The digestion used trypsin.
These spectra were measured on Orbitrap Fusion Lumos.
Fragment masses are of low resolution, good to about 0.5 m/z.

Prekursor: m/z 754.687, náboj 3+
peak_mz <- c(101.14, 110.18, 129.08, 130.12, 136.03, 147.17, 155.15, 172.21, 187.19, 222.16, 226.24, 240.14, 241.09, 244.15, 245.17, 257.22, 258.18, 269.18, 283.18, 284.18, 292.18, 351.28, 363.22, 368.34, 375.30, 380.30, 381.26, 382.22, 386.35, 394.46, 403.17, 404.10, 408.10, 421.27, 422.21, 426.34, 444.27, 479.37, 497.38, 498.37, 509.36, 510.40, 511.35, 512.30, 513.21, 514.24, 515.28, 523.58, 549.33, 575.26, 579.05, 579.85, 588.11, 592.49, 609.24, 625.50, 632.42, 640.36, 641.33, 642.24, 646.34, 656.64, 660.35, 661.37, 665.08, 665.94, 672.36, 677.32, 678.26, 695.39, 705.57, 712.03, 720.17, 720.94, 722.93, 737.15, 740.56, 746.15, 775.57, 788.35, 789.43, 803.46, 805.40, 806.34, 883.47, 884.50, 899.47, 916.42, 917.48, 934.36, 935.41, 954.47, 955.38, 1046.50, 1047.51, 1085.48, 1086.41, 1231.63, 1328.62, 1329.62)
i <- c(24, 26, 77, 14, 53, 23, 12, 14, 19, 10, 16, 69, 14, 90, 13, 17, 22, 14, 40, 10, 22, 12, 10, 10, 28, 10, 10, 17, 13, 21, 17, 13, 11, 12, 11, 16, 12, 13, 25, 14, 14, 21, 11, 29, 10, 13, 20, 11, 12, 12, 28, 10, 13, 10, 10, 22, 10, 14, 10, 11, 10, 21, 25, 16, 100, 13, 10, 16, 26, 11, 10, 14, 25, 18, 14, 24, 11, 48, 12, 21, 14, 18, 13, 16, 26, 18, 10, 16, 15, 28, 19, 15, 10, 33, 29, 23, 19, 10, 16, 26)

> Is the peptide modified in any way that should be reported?
Nope.

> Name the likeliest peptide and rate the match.
EKGEAYQQPGQYEEIHMPK 99%

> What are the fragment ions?
m/z 110.18: Imm-H
m/z 129.08: y1-H2O+
m/z 136.03: Imm-Y
m/z 147.17: y1+
m/z 240.14: b2-H2O+
m/z 244.15: y2+
m/z 258.18: b2+
m/z 375.30: y3+
m/z 444.27: b4+
m/z 512.30: y4+
m/z 513.21: y4+ isotope
m/z 515.28: b5+
m/z 588.11: y9++
m/z 625.50: y5+
m/z 660.35: b6-H2O+
m/z 665.08: y11++
m/z 678.26: b6+
m/z 746.15: b13-H2O++
m/z 788.35: b7-H2O+
m/z 806.34: b7+
m/z 883.47: y7+
m/z 884.50: y7+ isotope
m/z 916.42: b8-H2O+
m/z 1046.50: y8+
m/z 1231.63: y10+
m/z 1328.62: y11+

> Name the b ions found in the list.
b2, b4, b5, b6 and b7.

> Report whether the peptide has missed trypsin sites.
1 (after K2).

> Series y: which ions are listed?
y1, y2, y3, y4, y5, y7, y8, y9, y10 and y11.